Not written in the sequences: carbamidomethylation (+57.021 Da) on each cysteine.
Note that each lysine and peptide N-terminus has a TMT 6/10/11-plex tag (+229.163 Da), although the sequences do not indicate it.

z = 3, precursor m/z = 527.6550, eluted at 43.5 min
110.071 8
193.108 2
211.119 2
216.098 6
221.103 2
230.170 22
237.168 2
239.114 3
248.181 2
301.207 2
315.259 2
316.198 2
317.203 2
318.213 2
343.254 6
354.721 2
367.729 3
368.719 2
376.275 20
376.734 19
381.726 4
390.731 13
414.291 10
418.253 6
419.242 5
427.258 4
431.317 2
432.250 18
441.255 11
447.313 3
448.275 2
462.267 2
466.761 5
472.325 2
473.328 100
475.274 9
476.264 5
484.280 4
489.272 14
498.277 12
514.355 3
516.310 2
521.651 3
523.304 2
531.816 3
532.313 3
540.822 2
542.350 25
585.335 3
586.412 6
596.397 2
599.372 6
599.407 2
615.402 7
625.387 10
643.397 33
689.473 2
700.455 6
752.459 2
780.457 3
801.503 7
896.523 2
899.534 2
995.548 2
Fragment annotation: y1 at 376.275 | y2 at 473.328 | y2 2+ at 237.168 | y3 at 586.412 | y4 at 700.455 | y5 at 801.503 | b1 at 343.254 | b2 at 414.291 | b3 at 542.350 | b4 at 643.397 | b5 at 780.457 | b5 2+ at 390.731 | b6 2+ at 441.255 | b7 at 995.548 | b7 2+ at 498.277 | b4-H2O at 625.387 | b5-H2O 2+ at 381.726 | b6-H2O 2+ at 432.250 | b7-H2O 2+ at 489.272 | a1 at 315.259 | a3 at 514.355 | a4 at 615.402 | a5 at 752.459 | p-H2O 3+ at 521.651 | TH-CO internal at 211.119 | TN internal at 216.098 | TH-H2O internal at 221.103 | TH internal at 239.114 | imm H at 110.071 | intact tag at 230.170
Peptide call: LAQTHTNIPK, confident
PTMs: only the fixed ones
Formula: C65[13C]8H123N17[15N]2O19
Monoisotopic mass: 1579.9452 Da
Error: -1.3 ppm
Explained intensity: 76%
Source protein: Dipeptidase 1 (Dpep1, P31428)
Species: Mus musculus
Measured neutral mass: 1579.943 Da
Order taken from the database: none

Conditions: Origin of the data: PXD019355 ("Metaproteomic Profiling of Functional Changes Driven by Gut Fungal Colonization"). Organism: Mus musculus. Experimental condition: material: jejunal tissue. Protein cleavage by trypsin. The instrument was Orbitrap Fusion Lumos, and the fragmentation method was HCD.